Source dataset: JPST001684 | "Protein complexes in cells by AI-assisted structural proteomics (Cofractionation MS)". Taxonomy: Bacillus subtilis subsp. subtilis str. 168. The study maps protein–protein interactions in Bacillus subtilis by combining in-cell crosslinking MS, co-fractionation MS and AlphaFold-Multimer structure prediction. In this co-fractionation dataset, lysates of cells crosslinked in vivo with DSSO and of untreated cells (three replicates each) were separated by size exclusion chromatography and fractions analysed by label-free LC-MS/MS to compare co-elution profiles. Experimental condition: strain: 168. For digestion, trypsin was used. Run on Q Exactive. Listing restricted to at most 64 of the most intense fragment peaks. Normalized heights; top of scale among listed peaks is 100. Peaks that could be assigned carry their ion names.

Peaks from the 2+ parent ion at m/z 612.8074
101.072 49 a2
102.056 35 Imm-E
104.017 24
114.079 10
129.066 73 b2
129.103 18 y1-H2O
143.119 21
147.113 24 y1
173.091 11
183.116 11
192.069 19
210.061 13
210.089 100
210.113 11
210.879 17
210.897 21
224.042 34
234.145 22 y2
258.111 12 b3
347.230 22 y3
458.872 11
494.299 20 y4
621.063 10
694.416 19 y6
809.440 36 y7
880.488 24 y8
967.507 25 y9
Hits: {"GAESADSLFLSK": "confident, 99%"}
PTMs: none
Calculated monoisotopic mass: 1223.6034 Da
Share of listed intensity explained: 55%
Cleavages seen: 9 of 11
Source protein: Uncharacterized protein YdjN (ydjN, O34353)